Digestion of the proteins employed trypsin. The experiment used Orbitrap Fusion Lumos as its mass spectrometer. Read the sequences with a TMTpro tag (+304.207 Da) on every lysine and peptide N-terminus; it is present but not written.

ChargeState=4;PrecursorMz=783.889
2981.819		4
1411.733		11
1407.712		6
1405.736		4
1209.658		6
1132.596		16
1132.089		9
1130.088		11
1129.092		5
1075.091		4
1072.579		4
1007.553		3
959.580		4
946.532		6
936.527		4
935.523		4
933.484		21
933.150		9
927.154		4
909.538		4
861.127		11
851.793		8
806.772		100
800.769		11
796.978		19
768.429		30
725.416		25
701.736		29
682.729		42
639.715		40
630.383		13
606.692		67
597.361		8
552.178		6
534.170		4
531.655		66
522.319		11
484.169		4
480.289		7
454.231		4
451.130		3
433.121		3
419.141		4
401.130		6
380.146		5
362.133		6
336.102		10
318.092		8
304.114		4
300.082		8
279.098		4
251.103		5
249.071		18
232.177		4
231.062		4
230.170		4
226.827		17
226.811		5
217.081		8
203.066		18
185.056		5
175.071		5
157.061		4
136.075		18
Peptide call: RFHTLSGGKPQVEGAEDYTDSDD - 99%
Modifications: only the fixed ones | Elemental formula: C122[13C]14H208N32[15N]4O48 | Theoretical neutral mass: 3131.5293 Da | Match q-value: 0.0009
Peak identities: 249.071 y2, 336.102 y3, 451.130 y4, 552.178 y5, 959.580 b5, 480.289 b5²⁺, 796.978 b9²⁺, 531.655 b9³⁺, 909.538 b11²⁺, 606.692 b11³⁺, 639.715 b12³⁺, 682.729 b13³⁺, 701.736 b14³⁺, 725.416 b15³⁺, 768.429 b16³⁺, 1209.658 b17²⁺, 806.772 b17³⁺, 861.127 b18³⁺, 933.150 b20³⁺, 231.062 y2-H2O, 318.092 y3-H2O, 433.121 y4-H2O, 534.170 y5-H2O, 175.071 int. DS-CO, 185.056 int. DS-H2O, 203.066 int. DS, 217.081 int. TD, 251.103 int. DY-CO, 279.098 int. DY, 304.114 int. TDS, 362.133 int. DYT-H2O, 380.146 int. DYT, 419.141 int. TDSD, 454.231 int. PQVE, 136.075 immonium Y, 933.484 b20³⁺+i